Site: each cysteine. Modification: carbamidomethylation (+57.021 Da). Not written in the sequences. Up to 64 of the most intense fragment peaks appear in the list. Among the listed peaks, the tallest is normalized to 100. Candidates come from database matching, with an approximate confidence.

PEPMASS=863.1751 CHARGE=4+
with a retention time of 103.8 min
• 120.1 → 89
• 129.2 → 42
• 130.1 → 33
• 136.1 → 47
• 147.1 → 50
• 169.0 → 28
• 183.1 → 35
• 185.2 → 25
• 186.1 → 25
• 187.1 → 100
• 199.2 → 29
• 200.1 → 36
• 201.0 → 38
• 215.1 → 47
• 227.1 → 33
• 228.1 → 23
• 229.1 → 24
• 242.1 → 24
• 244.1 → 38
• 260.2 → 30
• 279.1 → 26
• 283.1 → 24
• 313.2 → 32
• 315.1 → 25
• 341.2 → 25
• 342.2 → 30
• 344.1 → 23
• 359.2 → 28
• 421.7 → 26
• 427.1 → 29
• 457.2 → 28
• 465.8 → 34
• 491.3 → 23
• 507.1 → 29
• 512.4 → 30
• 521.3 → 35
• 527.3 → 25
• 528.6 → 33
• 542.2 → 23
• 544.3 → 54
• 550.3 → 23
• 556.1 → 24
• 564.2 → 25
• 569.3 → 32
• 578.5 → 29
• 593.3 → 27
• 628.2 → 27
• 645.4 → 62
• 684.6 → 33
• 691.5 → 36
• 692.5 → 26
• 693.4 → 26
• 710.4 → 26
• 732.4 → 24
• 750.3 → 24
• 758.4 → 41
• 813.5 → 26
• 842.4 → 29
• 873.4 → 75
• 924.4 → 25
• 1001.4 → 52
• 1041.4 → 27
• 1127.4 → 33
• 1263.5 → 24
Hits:
- DVPGHTSFTNAQLLDIMM[+15.9949]AQDFQDLTGQVIK (0.50)
- DVPGHTSFTNAQLLDIM[+15.9949]MAQDFQDLTGQVIK (0.50)
Neutral mass: 3448.671 Da
Identified fragments under the best match: Imm-F 120.1; y1 147.1; b4(2+) 185.2; a2 187.1; b2 215.1; y2-H2O 242.1; y4(2+) 244.1; y2 260.2; y3-H2O 341.2; y3-NH3 342.2; y3 359.2; y5-NH3 527.3; b10(2+) 528.6; y5 544.3; b11(2+) 564.2; b12(2+) 628.2; y6 645.4; y7 758.4; y8 873.4; b9-H2O 924.4; y9 1001.4; y18(2+) 1041.4; b11 1127.4; y11 1263.5

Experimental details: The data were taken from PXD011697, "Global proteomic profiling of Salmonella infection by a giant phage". Sampled organism(s): Salmonella phage SPN3US. Experimental condition: material: cells; medium: M9CA medium with glucose. enzyme=trypsin. Acquisition instrument: Orbitrap Fusion Lumos. Low-resolution MS/MS; allow 0.5 m/z on fragment masses.